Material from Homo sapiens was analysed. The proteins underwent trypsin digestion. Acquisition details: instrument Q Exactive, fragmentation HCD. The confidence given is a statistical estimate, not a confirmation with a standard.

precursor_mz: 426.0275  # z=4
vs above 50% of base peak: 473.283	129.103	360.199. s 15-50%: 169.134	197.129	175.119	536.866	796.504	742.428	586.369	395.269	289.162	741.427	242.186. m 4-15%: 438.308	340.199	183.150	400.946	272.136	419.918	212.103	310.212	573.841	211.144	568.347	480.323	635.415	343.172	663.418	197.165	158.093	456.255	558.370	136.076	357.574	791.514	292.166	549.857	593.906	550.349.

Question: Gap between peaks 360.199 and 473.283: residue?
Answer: Between the peaks lies a gap of 113.084, matching leucine or isoleucine (L/I), for which the residue mass is 113.084.

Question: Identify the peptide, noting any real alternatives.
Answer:
#1 KPVLKPNKPLILANR (confidence 0.99)

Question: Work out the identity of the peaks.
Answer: 158.093 = y1-NH3, 169.134 = internal PV-CO, 175.119 = y1, 197.129 = internal PV, 211.144 = b4-NH3^2, 212.103 = internal PN, 242.186 = internal LK, 272.136 = y2-NH3, 289.162 = y2, 310.212 = internal PVL, 340.199 = internal KPN, 343.172 = y3-NH3, 360.199 = y3, 438.308 = b4, 456.255 = y4-NH3, 473.283 = y4, 549.857 = b10-NH3^2, 558.370 = b10^2, 568.347 = y10^2, 586.369 = y5, 663.418 = internal PNKPLI, 796.504 = y7

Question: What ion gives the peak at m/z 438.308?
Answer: m/z 438.308 = b4; the first 4 residues (KPVL), charge 1+.

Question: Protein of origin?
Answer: Small ribosomal subunit protein mS37 (CHCHD1, Q96BP2), residues 18 to 32.

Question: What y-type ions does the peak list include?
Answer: y1, y2, y3, y4, y5, y7 and y10.

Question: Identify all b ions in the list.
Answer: b4 and b10.